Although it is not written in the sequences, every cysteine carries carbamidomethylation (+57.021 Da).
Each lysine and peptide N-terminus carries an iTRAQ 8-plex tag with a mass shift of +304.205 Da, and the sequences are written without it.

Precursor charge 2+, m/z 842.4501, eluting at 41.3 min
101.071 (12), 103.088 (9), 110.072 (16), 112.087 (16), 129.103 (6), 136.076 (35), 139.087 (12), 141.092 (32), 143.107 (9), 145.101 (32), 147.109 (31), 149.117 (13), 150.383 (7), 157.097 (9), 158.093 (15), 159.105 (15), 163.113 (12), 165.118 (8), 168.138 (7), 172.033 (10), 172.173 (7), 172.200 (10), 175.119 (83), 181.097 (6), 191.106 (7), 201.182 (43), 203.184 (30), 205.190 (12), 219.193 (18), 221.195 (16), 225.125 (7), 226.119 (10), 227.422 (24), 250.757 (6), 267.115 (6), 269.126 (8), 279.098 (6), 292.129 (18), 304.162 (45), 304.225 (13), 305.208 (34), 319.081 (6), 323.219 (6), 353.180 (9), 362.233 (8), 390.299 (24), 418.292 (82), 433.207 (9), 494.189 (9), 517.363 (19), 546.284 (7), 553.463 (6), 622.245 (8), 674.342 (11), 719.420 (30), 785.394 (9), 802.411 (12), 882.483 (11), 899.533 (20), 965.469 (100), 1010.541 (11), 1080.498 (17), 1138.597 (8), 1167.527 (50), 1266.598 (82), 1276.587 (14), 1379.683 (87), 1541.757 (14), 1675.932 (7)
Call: IVSDYQQLEER
How sure: 90%
Next best: none
Molecular formula: C66[13C]7H118N19[15N]O25
Theoretical neutral mass: 1682.8782 Da
Intensity explained: 52%
Backbone bonds with an ion: 10 of 10
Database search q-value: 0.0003
Measured neutral mass: 1682.886 Da
Peak assignments: 101.071: imm Q; 112.087: imm R-NH3; 136.076: imm Y; 158.093: y1-NH3; 175.119: y1; 279.098: internal-DY; 292.129: internal-YQ; 304.162: y2; 390.299: a1; 418.292: b1; 433.207: y3; 494.189: internal-SDYQ; 517.363: b2; 546.284: y4; 674.342: y5; 719.420: b4; 785.394: y6-NH3; 802.411: y6; 882.483: b5; 965.469: y7; 1010.541: b6; 1080.498: y8; 1138.597: b7; 1167.527: y9; 1266.598: y10

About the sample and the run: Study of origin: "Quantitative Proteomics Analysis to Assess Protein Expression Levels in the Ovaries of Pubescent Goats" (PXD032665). The biological material was derived from Capra hircus. The protein sample was treated with trypsin for digestion. The data come from Q Exactive HF.